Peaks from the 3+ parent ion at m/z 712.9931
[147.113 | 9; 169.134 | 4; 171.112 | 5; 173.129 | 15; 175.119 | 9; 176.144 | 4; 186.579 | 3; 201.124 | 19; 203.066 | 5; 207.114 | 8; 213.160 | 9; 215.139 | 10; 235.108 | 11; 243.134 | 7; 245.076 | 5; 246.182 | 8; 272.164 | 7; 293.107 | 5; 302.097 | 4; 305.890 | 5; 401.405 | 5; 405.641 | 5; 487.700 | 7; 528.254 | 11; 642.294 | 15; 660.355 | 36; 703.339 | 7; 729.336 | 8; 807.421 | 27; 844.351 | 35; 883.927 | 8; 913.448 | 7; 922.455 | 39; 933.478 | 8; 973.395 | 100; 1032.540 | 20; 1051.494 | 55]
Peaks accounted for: 973.395 [b9], 1051.494 [y9], 922.455 [y8], 660.355 [y6], 844.351 [b8], 807.421 [y7], 642.294 [b6], 528.254 [b5], 215.139 [int. EI-28], 147.113 [y1], 213.160 [int. IV], 246.182 [y2], 729.336 [b7], 243.134 [int. EI], 245.076 [int. DE], 203.066 [int. SD], 302.097 [int. GED]
Proposed sequence: REGNANSDEIEDFGEDIVK
Probability: 0.99
Molecular formula: C88H137N25O37; Mass error: -1.5 ppm; Bond coverage: 11 of 18; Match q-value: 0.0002; Residues the ladder does not order: R1-A5, G14-I17

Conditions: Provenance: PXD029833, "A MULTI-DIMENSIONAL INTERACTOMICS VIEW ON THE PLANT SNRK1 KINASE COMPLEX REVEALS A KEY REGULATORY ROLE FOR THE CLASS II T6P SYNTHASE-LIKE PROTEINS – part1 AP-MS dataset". Organism: Arabidopsis thaliana. Peptides were produced with trypsin as the protease.